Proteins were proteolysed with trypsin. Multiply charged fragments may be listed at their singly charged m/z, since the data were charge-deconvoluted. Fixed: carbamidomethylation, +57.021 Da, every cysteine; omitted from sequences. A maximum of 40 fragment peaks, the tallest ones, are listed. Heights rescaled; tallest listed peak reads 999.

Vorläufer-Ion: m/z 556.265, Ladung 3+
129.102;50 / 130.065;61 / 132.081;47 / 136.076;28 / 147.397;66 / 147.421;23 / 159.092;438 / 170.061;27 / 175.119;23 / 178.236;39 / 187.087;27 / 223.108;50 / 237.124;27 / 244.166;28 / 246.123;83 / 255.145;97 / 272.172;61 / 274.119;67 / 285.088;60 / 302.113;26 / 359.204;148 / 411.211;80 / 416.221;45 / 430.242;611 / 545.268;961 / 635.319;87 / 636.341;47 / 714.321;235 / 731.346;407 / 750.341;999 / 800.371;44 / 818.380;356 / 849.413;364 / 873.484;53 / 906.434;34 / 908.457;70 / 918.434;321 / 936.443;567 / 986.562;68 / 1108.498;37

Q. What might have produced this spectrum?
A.
1) TYRVDDVSWDASPR (99%)

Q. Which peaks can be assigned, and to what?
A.
175.119  y1 +R
272.172  y2 +P
359.204  y3 +S
430.242  y4 +A
545.268  y5 +D
731.346  y6 +W
818.380  y7 +S
635.319  b5
750.341  b6 +D
849.413  b7 +V
936.443  b8 +S
255.145  y2-NH3
714.321  y6-NH3
800.371  y7-H2O
918.434  b8-H2O
237.124  a2
246.123  internal SW-CO
274.119  internal SW
302.113  internal WD
136.076  Y immonium
159.092  W immonium

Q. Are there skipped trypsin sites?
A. Number missed: 1, directly after R3.

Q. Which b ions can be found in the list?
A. b5, b6, b7 and b8.

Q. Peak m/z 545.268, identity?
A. The signal at m/z 545.268 corresponds to y5, namely the last 5 residues (DASPR), charge 1+.